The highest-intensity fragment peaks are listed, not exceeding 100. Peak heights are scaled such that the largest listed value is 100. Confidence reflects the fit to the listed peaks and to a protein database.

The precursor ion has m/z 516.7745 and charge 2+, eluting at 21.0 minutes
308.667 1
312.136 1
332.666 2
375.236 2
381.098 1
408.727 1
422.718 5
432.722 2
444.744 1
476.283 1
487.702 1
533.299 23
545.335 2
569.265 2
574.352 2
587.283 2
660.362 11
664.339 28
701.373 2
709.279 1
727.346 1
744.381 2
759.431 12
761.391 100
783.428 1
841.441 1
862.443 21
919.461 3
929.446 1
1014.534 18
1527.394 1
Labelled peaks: 375.236 = y3; 476.283 = y4; 533.299 = y5; 664.339 = y6; 761.391 = y7; 862.443 = y8; 744.381 = y7-NH3; 422.718 = y8-H2O++; 727.346 = b8-H2O; 587.283 = int. PMGTSL
Leading candidate: GLTPMGTSLR
Reliability: confident, 99%
Not ruled out: n/a
Molecular formula: C43H77N13O14S
Calculated mass: 1031.5434 Da
Explained intensity: 73%
Cleavages seen: 6 of 9
Taxon: Periconia digitata
Neutral mass: 1031.534 Da
Order not shown by the fragments: G1-L2, S8-R10

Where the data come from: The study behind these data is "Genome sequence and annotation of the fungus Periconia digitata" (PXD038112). The sample was obtained from Periconia digitata. The sample: strain: Y3 (CNCM I-4278); material: mycelium. Proteins were cut into peptides with trypsin. Run on timsTOF Pro.